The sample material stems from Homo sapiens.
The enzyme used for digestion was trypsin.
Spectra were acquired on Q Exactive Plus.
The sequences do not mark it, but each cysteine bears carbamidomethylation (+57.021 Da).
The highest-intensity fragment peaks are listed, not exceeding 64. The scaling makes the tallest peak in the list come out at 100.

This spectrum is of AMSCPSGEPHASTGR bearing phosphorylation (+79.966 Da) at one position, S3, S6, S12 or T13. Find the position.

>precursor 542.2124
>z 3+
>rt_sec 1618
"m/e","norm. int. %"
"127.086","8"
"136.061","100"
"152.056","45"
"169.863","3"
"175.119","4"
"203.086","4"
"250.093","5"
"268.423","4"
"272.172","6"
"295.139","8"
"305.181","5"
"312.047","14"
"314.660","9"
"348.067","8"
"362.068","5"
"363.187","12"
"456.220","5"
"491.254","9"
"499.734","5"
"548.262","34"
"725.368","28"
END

ion(s): y10^2+ at 499.734 and y11^2+ at 548.262 | fits: S3 | does not fit: S6. Compatible with y7^2+ at 363.187, y11^2+ at 548.262 and y7 at 725.368: S3. Not compatible: S12. S3, not T13, is consistent with y7^2+ at 363.187, y11^2+ at 548.262 and y7 at 725.368. site: S3 | peptide: AMS(ph)CPSGEPHASTGR.

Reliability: near certain, 99%
Fragment annotation: 175.119 [y1] | 491.254 [y5] | 314.660 [y6^2+] | 725.368 [y7] | 363.187 [y7^2+] | 456.220 [y9^2+] | 499.734 [y10^2+] | 548.262 [y11^2+] | 203.086 [b2]